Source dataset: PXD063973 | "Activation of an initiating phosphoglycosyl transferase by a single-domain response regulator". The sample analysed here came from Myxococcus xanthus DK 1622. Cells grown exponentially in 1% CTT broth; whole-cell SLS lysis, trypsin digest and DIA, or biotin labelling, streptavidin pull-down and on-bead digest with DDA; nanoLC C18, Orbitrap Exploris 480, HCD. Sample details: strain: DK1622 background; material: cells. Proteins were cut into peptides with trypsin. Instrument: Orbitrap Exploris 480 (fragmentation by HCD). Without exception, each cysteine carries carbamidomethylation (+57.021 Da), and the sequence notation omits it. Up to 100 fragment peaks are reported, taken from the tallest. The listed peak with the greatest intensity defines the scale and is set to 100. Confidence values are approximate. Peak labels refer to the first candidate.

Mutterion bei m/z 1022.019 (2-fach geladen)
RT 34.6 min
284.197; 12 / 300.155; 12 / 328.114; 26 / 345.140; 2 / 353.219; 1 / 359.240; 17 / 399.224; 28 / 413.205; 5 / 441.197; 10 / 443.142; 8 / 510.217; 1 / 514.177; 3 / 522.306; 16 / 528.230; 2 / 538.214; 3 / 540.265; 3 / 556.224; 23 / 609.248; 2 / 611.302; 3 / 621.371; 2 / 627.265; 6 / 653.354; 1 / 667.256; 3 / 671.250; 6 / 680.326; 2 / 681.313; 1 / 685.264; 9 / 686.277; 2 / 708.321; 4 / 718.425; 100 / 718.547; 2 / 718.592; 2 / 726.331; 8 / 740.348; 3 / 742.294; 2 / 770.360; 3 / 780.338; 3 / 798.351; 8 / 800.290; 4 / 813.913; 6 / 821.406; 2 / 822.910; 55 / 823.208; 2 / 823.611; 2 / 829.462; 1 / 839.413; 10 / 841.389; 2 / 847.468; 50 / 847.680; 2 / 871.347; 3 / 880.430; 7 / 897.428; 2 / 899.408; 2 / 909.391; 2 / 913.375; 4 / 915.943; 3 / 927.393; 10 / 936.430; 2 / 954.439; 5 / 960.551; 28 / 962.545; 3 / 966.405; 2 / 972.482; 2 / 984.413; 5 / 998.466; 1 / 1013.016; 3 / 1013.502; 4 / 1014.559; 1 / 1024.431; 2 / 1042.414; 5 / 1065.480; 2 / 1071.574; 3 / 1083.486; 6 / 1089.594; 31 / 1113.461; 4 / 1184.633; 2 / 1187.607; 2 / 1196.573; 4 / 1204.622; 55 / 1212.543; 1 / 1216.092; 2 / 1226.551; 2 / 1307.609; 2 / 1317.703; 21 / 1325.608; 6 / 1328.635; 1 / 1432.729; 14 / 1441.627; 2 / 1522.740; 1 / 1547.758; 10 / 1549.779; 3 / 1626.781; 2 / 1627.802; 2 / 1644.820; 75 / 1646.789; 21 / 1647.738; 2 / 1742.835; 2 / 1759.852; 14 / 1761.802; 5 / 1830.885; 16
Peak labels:
- b3, 284.197
- internal LAD, 300.155
- internal DPD, 328.114
- y3, 359.240
- b4, 399.224
- internal PDDL, 441.197
- internal DPDD, 443.142
- y4, 522.306
- internal PDDLD, 556.224
- b6, 611.302
- y5, 621.371
- internal PDDLDE, 685.264
- b7-H2O, 708.321
- y6, 718.425
- b7, 726.331
- b8-H2O, 821.406
- y14++, 822.910
- y7-H2O, 829.462
- b8, 839.413
- y7, 847.468
- y15++, 880.430
- y16++, 915.943
- b9-H2O, 936.430
- b9, 954.439
- y8, 960.551
- y17++, 972.482
- precursor-H2O++, 1013.016
- precursor-NH3++, 1013.502
- b10-H2O, 1065.480
- y9-H2O, 1071.574
- b10, 1083.486
- y9, 1089.594
- b11, 1196.573
- y10, 1204.622
- b12-H2O, 1307.609
- y11, 1317.703
- b12, 1325.608
- y12, 1432.729
- y13, 1547.758
- y14, 1644.820
- y15, 1759.852
- y16, 1830.885
Suggested sequence: VLADPDDLDELEPVYLAR
Posterior probability: 99%
Modified residues: none; Theoretical neutral mass: 2042.0208 Da; Bond coverage: 15 of 17; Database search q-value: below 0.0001; From protein: SCP2 domain-containing protein (MXAN_3475, Q1D6Q2); Position in protein: 65-82; Species: Myxococcus xanthus; Neutral mass: 2042.023 Da; Order not shown by the fragments: L16-R18